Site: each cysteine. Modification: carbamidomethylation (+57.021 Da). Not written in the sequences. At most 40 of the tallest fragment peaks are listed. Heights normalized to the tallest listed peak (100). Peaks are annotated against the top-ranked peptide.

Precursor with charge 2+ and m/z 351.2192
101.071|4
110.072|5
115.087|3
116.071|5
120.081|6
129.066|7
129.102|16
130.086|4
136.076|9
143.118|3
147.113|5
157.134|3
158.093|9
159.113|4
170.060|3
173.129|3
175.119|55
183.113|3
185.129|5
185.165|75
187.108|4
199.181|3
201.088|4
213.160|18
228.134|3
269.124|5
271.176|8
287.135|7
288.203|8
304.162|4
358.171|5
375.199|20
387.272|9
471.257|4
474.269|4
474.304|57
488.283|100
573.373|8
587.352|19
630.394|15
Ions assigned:
mz,ion
175.119,y1 +R
288.203,y2 +L
387.272,y3 +V
474.304,y4 +S
573.373,y5 +V
630.394,y6 +G
129.066,b2 +AG
228.134,b3 +V
158.093,y1-NH3
271.176,y2-NH3
101.071,a2
Proposed sequence: AGVSVLR
Estimated confidence: very strong
Runners-up: none found
Mods: none; Theoretical neutral mass: 700.4232 Da; Error: +1.0 ppm; Share of listed intensity explained: 34%; Backbone bonds with an ion: 6 of 6; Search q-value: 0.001

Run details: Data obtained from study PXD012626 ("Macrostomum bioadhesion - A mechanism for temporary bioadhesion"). The sample was obtained from Macrostomum lignano. Conditions of this sample: strain: DV1; material: tail tissue; extract: deglycosylated. Digestion protease: trypsin. Instrument = Q Exactive; fragmentation = HCD.